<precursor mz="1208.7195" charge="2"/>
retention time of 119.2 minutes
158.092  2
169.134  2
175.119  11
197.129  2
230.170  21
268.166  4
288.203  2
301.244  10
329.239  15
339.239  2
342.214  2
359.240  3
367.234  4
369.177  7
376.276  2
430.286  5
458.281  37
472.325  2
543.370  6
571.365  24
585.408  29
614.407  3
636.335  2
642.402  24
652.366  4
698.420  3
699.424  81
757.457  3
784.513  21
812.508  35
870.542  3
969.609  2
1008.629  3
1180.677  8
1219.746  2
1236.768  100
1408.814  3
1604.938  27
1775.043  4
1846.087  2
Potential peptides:
1) (tmt)-VELAGIPVGDPGLVLGDLIALR (0.99)
Modifications: a TMT 6/10/11-plex tag on the N-terminus
Chemical formula: C108[13C]4H191N26[15N]O31
Calculated mass: 2415.4304 Da
Precursor mass error: -2.5 ppm
Matched intensity: 97%
Bonds covered: 16 of 21
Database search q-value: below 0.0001
From protein: Putative OxPP cycle protein OpcA (opcA, Q54709)
Taxon: Synechococcus elongatus
Peak annotations:
1236.768 → y12+
699.424 → b5+
458.281 → b2+
812.508 → b6+
585.408 → y5+
1604.938 → y16+
642.402 → b4+
571.365 → b3+
230.170 → intact tag
784.513 → a6+
329.239 → b1+
175.119 → y1+
301.244 → a1+
1180.677 → b10+
369.177 → int PVGD
543.370 → a3+
430.286 → a2+
367.234 → int GIPV
1775.043 → y18+
268.166 → int GIP
1408.814 → y14+
870.542 → y8+
757.457 → y7+
614.407 → a4+
359.240 → y3+
1008.629 → b8+
1219.746 → y12-NH3+
1846.087 → y19+
169.134 → int PV-CO
969.609 → y9+
158.092 → y1-NH3+
472.325 → y4+
342.214 → y3-NH3+
288.203 → y2+
197.129 → int PV

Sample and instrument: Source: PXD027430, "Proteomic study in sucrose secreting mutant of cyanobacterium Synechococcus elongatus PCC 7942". Taxonomy: Synechococcus elongatus PCC 7942 = FACHB-805. Protein pellets digested with trypsin in ammonium bicarbonate/trifluoroethanol after TCEP/iodoacetamide; C18 StageTip cleanup; TMT labelling, pooled, SepPak cleanup; nanoLC C18 125 min gradient; Q Exactive HF-X, top-10 HCD. Sample conditions: strain: PCC 7942. Proteolysis: trypsin.